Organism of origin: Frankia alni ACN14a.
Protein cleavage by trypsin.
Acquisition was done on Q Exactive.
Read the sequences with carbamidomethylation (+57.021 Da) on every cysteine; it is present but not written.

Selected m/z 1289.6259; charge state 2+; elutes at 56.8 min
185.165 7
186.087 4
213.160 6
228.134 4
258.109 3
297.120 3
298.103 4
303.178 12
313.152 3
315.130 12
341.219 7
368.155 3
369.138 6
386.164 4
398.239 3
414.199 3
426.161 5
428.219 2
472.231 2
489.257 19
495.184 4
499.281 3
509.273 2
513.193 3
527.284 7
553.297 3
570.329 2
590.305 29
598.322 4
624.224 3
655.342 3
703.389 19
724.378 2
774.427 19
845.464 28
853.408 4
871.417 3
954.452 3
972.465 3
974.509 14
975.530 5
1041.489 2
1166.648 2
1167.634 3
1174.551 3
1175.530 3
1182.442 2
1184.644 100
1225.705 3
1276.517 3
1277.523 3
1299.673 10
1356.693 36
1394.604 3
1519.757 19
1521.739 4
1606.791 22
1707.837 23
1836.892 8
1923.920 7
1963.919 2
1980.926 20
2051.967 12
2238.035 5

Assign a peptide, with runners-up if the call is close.
LVQGEAGSETSYGDPLEAALTWQR
Conf.: 99%
Competing matches: nothing close

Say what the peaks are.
[(185.165, "a2"), (186.087, "internal QG"), (213.160, "b2"), (228.134, "internal VQ"), (258.109, "internal GEA"), (297.120, "internal QGE-H2O"), (303.178, "y2"), (315.130, "internal QGE"), (341.219, "b3"), (386.164, "internal QGEA"), (398.239, "b4"), (414.199, "internal VQGE"), (472.231, "y3-NH3"), (489.257, "y3"), (509.273, "b5-H2O"), (527.284, "b5"), (570.329, "a6"), (590.305, "y4"), (598.322, "b6"), (655.342, "b7"), (703.389, "y5"), (774.427, "y6"), (845.464, "y7"), (853.408, "b9-H2O"), (871.417, "b9"), (954.452, "b10-H2O"), (972.465, "b10"), (974.509, "y8"), (1041.489, "b11-H2O"), (1174.551, "y22-H2O 2+"), (1184.644, "y10"), (1299.673, "y11"), (1356.693, "y12"), (1394.604, "b14"), (1519.757, "y13"), (1606.791, "y14"), (1707.837, "y15"), (1836.892, "y16"), (1923.920, "y17"), (1963.919, "y18-NH3"), (1980.926, "y18"), (2051.967, "y19"), (2238.035, "y21")]

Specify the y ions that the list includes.
y2, y3, y4, y5, y6, y7, y8, y10, y11, y12, y13, y14, y15, y16, y17, y18, y19 and y21.

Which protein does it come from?
1-(5-phosphoribosyl)-5-[(5-phosphoribosylamino)methylideneamino] imidazole-4-carboxamide isomerase (hisA, Q0RFX1), residues 22 to 45.